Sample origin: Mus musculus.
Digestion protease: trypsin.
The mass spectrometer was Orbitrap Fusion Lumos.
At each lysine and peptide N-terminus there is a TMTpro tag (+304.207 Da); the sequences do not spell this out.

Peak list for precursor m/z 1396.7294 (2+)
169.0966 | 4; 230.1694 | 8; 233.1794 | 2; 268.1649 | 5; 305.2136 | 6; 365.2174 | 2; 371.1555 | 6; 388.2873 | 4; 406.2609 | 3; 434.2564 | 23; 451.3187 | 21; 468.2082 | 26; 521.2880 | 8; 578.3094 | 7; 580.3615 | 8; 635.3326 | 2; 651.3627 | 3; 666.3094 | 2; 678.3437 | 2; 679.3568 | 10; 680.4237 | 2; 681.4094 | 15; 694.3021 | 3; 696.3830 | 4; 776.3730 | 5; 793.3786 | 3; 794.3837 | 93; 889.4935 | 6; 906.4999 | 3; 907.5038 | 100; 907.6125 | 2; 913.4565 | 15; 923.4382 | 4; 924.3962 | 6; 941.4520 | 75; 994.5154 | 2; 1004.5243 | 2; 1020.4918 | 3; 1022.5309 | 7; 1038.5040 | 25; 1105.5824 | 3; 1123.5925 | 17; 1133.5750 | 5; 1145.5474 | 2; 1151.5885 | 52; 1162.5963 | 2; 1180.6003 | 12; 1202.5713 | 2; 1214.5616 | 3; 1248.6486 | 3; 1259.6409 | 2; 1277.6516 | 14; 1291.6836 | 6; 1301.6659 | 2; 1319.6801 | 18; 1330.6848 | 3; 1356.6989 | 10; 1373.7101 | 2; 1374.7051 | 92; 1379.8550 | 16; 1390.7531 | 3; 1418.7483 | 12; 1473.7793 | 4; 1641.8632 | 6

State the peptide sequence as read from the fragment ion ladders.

The precursor, m/z 1396.7294 with charge state 2+, has neutral mass 2791.444 Da.

For the y series, read from the C-terminus and start from water plus a proton (19.018):
y1 451.3187: +432.3009 = K(+304.21)
y2 580.3615: +129.0428 = E
y3 681.4094: +101.0479 = T
y5 907.5038: +226.0944 = a gap that fits E + P (order open)
y6 1022.5309: +115.0271 = D
y8 1180.6003: +158.0694 = a gap that fits A + S, or G + T (order open)
y9 1277.6516: +97.0513 = P
y10 1374.7051: +97.0535 = P
y11 1473.7793: +99.0742 = V
y13 1641.8632: +168.0839 = a gap that fits A + P (order open)
What is left from the last y ion to MH+: 1150.59 = a gap of unknown composition

b-ion ladder, read starting at the N-terminus, from a single proton (1.007):
b1 434.2564: +433.2491 = E with the terminal +304.21
b2 521.2880: +87.0316 = S
b3 578.3094: +57.0214 = G
b4 679.3568: +101.0474 = T
b5 794.3837: +115.0269 = D
b6 941.4520: +147.0683 = F
b7 1038.5040: +97.0520 = P
b8 1151.5885: +113.0845 = L/I
b9 1248.6486: +97.0601 = P
b10 1319.6801: +71.0315 = A
b11 1418.7483: +99.0682 = V

These singly charged ions give only part of the sequence: ESGTDFPLPAVPP(158.0694 Da)D(226.0944 Da)TEK. I and L are not distinguished.

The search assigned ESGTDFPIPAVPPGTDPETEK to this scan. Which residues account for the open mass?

158.0694: GT, 158.069 by calculation
226.0944: PE, 226.095 by calculation
Peptide mass: 2791.441 Da (calculated).

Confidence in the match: 99%
Assignments:
m/z 169.0966: int PA
m/z 268.1649: int PAV
m/z 305.2136: intact tag
m/z 365.2174: int PAVP
m/z 371.1555: int PGTD
m/z 406.2609: a1
m/z 434.2564: b1
m/z 451.3187: y1
m/z 468.2082: int PPGTD
m/z 521.2880: b2
m/z 578.3094: b3
m/z 580.3615: y2
m/z 651.3627: a4
m/z 679.3568: b4
m/z 681.4094: y3
m/z 776.3730: b5-H2O
m/z 794.3837: b5
m/z 889.4935: y5-H2O
m/z 907.5038: y5
m/z 913.4565: a6
m/z 923.4382: b6-H2O
m/z 941.4520: b6
m/z 1004.5243: y6-H2O
m/z 1020.4918: b7-H2O
m/z 1022.5309: y6
m/z 1038.5040: b7
m/z 1123.5925: a8
m/z 1133.5750: b8-H2O
m/z 1151.5885: b8
m/z 1162.5963: y8-H2O
m/z 1180.6003: y8
m/z 1248.6486: b9
m/z 1259.6409: y9-H2O
m/z 1277.6516: y9
m/z 1291.6836: a10
m/z 1301.6659: b10-H2O
m/z 1319.6801: b10
m/z 1356.6989: y10-H2O
m/z 1374.7051: y10
m/z 1390.7531: a11
m/z 1418.7483: b11
m/z 1473.7793: y11
m/z 1641.8632: y13